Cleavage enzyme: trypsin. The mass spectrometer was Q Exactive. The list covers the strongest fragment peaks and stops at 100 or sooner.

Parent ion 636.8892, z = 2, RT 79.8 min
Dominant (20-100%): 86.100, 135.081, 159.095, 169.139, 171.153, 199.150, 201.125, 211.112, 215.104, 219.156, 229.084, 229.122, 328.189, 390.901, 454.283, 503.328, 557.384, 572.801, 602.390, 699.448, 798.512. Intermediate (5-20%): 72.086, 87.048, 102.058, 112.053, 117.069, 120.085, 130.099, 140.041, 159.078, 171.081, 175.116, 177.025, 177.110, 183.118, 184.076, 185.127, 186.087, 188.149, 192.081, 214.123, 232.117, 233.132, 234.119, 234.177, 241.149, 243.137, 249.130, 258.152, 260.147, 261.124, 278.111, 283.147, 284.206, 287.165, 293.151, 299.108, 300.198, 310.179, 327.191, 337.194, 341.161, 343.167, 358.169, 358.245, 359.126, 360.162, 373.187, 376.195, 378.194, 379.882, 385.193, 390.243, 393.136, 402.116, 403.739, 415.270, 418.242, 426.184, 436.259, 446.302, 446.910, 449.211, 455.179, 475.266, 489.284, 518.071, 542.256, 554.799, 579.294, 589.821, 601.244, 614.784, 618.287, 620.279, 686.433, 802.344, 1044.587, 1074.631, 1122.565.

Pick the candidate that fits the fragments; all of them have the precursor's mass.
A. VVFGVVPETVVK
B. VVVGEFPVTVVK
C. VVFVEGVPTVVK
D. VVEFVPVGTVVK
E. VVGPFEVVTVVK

D, namely VVEFVPVGTVVK.

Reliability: very high, 99%
Interpreted peaks:
102.058 → immonium E
120.085 → immonium F
171.153 → a2
199.150 → b2
258.152 → int VGT
300.198 → a3
310.179 → b3-H2O
328.189 → b3
376.195 → int VEF
446.302 → y4
475.266 → b4
503.328 → y5
602.390 → y6
699.448 → y7
798.512 → y8
1074.631 → y10